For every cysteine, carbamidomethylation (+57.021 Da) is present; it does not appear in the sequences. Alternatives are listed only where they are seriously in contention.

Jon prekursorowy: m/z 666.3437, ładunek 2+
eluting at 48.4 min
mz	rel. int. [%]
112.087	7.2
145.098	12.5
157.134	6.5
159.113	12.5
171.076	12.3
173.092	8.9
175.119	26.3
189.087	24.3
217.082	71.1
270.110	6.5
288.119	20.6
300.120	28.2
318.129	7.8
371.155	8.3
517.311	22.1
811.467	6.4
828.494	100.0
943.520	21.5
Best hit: TDTADPTITLQR
ID confidence: firm, 99%
Alternatives: none
Modified residues: none
Elemental formula: C55H94N16O22
Monoisotopic mass: 1330.6729 Da
Precursor error: -0.0 ppm
Explained intensity: 92%
Bond coverage: 6 of 11
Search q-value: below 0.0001
Stretches of unproven order: T1-D2, P6-I8, T9-Q11
What each peak is:
- 828.494: y(7)
- 217.082: b(2)
- 300.120: b(3)-H2O
- 175.119: y(1)
- 189.087: a(2)
- 517.311: y(4)
- 943.520: y(8)
- 288.119: DTA internal
- 145.098: TA-CO internal
- 173.092: TA internal
- 371.155: b(4)-H2O
- 318.129: b(3)
- 112.087: imm R-NH3
- 270.110: DTA-H2O internal
- 811.467: y(7)-NH3

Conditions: Organism: Microbacterium sp. LEw-1055. Experimental condition: strain: Viu22. Protease used: trypsin. Run on Q Exactive HF.